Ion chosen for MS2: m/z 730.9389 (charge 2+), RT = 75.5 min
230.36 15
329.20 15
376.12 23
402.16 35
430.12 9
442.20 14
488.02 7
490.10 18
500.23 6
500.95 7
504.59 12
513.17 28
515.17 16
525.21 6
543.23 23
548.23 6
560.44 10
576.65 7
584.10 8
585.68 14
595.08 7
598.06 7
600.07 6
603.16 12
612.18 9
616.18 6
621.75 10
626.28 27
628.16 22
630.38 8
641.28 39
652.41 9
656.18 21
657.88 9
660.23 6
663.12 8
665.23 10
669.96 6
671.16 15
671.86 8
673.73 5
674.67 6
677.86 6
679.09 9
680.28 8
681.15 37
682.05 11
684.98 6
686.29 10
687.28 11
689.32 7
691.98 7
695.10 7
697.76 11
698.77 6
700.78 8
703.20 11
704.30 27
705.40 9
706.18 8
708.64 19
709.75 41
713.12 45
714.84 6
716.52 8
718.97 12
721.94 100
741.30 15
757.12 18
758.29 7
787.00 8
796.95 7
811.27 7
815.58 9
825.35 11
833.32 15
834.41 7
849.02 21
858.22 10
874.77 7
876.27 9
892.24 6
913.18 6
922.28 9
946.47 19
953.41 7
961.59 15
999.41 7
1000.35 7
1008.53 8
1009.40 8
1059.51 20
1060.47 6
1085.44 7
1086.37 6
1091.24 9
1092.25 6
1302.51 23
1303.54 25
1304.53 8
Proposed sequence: [+229.1629]-GDILETLNK[+229.1629]
Estimated confidence: 99%
PTMs: a TMT 6/10/11-plex tag on the N-terminus and a TMT 6/10/11-plex tag on K9; Formula: C59[13C]8H115N13[15N]2O20; Backbone bonds with an ion: 7 of 8; Neutral mass: 1459.863 Da; Residues the ladder does not order: G1-D2
Assigned peaks: 376.12 y1 | 402.16 b2 | 490.10 y2 | 515.17 b3 | 603.16 y3 | 628.16 b4 | 686.29 y4-H2O | 687.28 y4-NH3 | 704.30 y4 | 705.40 y4 13C | 721.94 precursor-H2O++ | 833.32 y5 | 834.41 y5 13C | 858.22 b6 | 946.47 y6 | 953.41 b7-H2O | 1059.51 y7 | 1060.47 y7 13C | 1085.44 b8

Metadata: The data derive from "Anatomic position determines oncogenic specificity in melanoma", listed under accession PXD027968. This one is from Homo sapiens. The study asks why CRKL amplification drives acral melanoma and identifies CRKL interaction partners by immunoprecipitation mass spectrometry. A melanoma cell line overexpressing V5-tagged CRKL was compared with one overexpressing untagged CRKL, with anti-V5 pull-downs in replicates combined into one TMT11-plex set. The sample: strain: WM3918; material: melanoma cells; genotype: CRKL overexpression; extract: anti-V5 immunoprecipitation; multiplexed groups: V5-tagged CRKL bait (6 replicates) and untagged CRKL control (5 replicates). Enzymatic digestion was performed using trypsin. Acquisition details: instrument Orbitrap Fusion Lumos, fragmentation CID. Fragment tolerance: 0.5 m/z.